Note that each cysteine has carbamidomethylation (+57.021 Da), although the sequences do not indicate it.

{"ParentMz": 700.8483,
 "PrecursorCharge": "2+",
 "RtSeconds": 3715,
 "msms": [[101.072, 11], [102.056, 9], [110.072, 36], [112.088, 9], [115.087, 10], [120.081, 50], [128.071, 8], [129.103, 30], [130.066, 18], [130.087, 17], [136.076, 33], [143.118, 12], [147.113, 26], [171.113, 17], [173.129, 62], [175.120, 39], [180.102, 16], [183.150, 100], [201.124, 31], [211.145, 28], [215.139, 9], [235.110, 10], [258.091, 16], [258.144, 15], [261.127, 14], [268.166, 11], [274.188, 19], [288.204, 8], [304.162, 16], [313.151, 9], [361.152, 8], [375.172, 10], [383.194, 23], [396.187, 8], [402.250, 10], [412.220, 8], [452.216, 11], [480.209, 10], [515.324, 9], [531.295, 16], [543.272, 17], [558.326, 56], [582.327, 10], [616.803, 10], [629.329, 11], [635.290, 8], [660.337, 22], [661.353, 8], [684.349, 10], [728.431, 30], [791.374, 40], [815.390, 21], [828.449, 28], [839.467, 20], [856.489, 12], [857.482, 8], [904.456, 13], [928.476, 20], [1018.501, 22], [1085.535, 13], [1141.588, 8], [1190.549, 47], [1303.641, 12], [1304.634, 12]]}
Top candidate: PLGDNLMEENIR (confidence 99%)
Mods: none
Chemical formula: C58H97N17O21S
Monoisotopic mass: 1399.6766 Da
Mass error: +3.9 ppm
Protein match: Atlastin-2 (ATL2, Q8NHH9)
Protein's organism: Homo sapiens
Residues whose order the peaks leave open: none
Identified fragments: 102.056 is imm. E, 112.088 is imm. R-NH3, 175.120 is y1, 183.150 is a2, 211.145 is b2, 268.166 is b3, 288.204 is y2, 383.194 is b4, 396.187 is y6^2, 402.250 is y3, 480.209 is b5-NH3, 531.295 is y4, 660.337 is y5, 791.374 is y6, 904.456 is y7, 1018.501 is y8, 1190.549 is y10, 1303.641 is y11, 1304.634 is y11 M+1

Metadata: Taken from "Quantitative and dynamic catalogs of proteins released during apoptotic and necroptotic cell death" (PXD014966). The biological material was derived from Homo sapiens. Sample conditions: time: 7 h; method: label-free. Proteolysis was carried out with trypsin. Which fragmentation method? HCD.